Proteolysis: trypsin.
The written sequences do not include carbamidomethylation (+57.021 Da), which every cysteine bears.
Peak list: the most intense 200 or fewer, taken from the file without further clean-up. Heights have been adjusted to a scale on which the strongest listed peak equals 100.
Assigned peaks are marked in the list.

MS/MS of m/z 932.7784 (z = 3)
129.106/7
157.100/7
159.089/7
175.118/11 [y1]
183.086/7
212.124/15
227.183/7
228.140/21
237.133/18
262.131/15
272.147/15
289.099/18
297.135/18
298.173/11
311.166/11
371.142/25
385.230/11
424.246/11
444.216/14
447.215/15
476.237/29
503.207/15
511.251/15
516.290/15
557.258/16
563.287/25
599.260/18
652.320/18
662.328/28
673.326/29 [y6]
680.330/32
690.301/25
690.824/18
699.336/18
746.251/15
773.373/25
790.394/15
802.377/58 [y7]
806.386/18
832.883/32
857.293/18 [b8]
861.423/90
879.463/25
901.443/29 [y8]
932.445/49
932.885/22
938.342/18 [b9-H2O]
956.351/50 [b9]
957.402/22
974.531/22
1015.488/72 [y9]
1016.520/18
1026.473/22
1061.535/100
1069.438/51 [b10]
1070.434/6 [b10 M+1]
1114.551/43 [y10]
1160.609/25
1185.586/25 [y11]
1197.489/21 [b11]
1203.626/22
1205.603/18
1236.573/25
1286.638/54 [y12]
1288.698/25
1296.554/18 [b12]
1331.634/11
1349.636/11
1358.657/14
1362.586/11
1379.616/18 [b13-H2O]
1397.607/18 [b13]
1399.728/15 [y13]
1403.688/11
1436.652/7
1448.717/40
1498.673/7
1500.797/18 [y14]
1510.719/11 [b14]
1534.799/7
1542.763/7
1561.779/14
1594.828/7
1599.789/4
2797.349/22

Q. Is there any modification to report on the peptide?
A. None to report.

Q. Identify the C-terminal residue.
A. Arginine, written R.

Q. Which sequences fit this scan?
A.
* NPDGDDDQVIQVTITAVNVENAGQQR (high)

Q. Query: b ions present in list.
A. b8, b9, b10, b11, b12, b13 and b14.

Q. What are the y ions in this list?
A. y1, y6, y7, y8, y9, y10, y11, y12, y13 and y14.

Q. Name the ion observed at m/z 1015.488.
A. The peak at m/z 1015.488 belongs to y9, i.e. the last 9 residues (NVENAGQQR), charge 1+.

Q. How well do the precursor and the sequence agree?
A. The error is -6.7 ppm relative to the theoretical m/z of 932.7847.